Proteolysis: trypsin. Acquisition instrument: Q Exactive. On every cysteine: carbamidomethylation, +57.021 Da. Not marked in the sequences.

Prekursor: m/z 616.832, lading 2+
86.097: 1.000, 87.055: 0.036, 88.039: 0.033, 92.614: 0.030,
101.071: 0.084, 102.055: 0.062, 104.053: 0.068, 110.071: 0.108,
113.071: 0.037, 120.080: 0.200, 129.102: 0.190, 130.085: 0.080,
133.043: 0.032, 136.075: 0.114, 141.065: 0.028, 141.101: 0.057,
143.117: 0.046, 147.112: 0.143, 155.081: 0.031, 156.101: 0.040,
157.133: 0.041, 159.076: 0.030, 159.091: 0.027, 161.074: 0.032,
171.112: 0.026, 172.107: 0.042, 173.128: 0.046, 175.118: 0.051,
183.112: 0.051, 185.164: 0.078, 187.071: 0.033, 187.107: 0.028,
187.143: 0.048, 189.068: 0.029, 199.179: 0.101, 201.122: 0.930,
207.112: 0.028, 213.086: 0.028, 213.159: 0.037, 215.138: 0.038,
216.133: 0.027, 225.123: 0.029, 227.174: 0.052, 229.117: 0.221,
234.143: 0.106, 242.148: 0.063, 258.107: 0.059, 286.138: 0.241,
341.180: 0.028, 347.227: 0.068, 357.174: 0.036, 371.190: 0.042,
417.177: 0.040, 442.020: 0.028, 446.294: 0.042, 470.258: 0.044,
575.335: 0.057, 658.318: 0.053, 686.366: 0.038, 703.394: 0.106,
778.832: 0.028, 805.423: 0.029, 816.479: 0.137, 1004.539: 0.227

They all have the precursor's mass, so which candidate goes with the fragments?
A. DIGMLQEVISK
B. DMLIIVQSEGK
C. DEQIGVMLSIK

DIGMLQEVISK, choice A. b and y ions with a match: 12 for A, 1 for B and 2 for C.

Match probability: 0.99
Explained peaks: 147.112 = y1, 234.143 = y2, 347.227 = y3, 446.294 = y4, 575.335 = y5, 703.394 = y6, 816.479 = y7, 1004.539 = y9, 229.117 = b2, 286.138 = b3, 417.177 = b4, 658.318 = b6, 129.102 = y1-H2O, 130.085 = y1-NH3, 216.133 = y2-H2O, 686.366 = y6-NH3, 88.039 = a1, 201.122 = a2, 143.117 = int IG-CO, 161.074 = int GM-CO, 171.112 = int IG, 185.164 = int VI-CO, 189.068 = int GM, 213.159 = int VI, 242.148 = int LQ, 258.107 = int QE, 357.174 = int QEV, 371.190 = int LQE, 470.258 = int LQEV, 86.097 = imm(L/I), 101.071 = imm(Q), 102.055 = imm(E), 104.053 = imm(M)